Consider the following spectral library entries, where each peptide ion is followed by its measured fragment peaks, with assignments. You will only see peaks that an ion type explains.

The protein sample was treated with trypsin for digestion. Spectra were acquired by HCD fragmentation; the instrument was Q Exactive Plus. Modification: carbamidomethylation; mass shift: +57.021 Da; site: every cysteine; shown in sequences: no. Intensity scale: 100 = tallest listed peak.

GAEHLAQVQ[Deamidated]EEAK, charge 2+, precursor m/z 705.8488
- 102.06 (29) Imm-E,
- 110.07 (92) Imm-H,
- 129.07 (14) b_2,
- 129.10 (74) y_1-H2O,
- 130.09 (30) y_1-NH3,
- 147.11 (76) y_1,
- 218.15 (72) y_2,
- 249.10 (18) internal EH-H2O,
- 251.15 (16) internal HL,
- 259.09 (19) internal Q[Deamidated]E,
- 267.11 (27) internal EH,
- 347.19 (15) y_3,
- 367.17 (60) a_4,
- 395.17 (79) b_4,
- 476.24 (31) y_4,
- 480.25 (35) a_5,
- 508.25 (84) b_5,
- 577.30 (71) y_10²⁺,
- 579.29 (52) b_6,
- 605.28 (24) y_5,
- 696.84 (19) p-H2O²⁺,
- 806.40 (38) b_8,
- 815.38 (21) y_7-NH3,
- 903.44 (100) y_8,
- 1016.52 (85) y_9,
- 1064.50 (15) b_10,
- 1193.53 (22) b_11,
- 1264.57 (21) b_12
Confidence: almost certain